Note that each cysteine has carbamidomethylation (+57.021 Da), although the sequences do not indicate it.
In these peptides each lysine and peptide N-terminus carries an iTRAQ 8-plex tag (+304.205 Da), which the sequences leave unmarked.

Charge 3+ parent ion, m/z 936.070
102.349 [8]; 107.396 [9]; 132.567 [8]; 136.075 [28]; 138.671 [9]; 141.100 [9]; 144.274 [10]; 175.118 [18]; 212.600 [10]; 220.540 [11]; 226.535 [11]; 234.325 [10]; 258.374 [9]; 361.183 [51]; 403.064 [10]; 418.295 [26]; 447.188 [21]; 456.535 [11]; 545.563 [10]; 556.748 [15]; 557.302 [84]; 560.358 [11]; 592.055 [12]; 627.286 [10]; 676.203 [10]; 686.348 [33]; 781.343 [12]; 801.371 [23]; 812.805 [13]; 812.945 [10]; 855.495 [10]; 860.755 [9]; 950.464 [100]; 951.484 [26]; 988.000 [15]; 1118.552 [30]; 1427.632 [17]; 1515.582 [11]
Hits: unidentified
Observed mass: 2805.188 Da

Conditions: The origin of the sample is Phaeodactylum tricornutum. Experimental condition: material: cells; fraction: fraction 2. Note that the instrument was LTQ Orbitrap Velos.